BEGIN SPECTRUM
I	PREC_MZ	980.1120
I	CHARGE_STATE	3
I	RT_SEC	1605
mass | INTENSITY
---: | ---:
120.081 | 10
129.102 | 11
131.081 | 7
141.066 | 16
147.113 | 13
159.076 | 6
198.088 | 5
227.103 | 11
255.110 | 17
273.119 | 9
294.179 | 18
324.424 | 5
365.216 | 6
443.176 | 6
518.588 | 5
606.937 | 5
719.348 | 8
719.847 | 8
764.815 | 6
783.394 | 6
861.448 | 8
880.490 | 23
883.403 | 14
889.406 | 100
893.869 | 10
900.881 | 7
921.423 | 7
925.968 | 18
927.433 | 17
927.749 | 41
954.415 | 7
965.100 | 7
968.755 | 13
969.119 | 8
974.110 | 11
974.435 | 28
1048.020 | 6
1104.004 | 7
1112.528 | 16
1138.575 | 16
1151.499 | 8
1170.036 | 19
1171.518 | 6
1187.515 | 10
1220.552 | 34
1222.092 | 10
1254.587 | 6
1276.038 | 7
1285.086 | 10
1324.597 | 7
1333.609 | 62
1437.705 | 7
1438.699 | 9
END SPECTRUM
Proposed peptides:
* GTNPETDEEDERKPSDEEPFSALAFK (99%)
Formula: C125H188N32O50 | Monoisotopic mass: 2937.3152 Da | Error: -0.4 ppm | Share of listed intensity explained: 72% | Protein's organism: Eubacterium maltosivorans | Observed mass: 2937.314 Da | Stretches of unproven order: G1-T2, E8-D10, P14-D16, P19-L23
Fragment ions:
  120.081 imm. F
  129.102 y1-H2O
  131.081 a2
  141.066 b2-H2O
  147.113 y1
  159.076 b2
  227.103 int(PE)
  255.110 b3-H2O
  273.119 b3
  294.179 y2
  365.216 y3
  443.176 int(PETD)
  719.348 y13++
  719.847 y13++ M+1
  783.394 y14++
  861.448 y15++
  880.490 y8
  889.406 y23+++
  900.881 b16++
  925.968 y16++
  974.110 parent-H2O+++
  974.435 parent-NH3+++
  1104.004 y19-NH3++
  1112.528 y19++
  1138.575 y10
  1170.036 y20++
  1220.552 y21++
  1285.086 y22++
  1324.597 y23-H2O++
  1333.609 y23++
  1437.705 y13
  1438.699 y13 M+1

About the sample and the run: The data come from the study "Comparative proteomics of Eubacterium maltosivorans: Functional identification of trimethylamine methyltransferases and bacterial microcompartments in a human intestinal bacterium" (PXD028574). The biological material was derived from Eubacterium maltosivorans. Digested with trypsin. How were the spectra acquired? On Orbitrap Exploris 480, using HCD.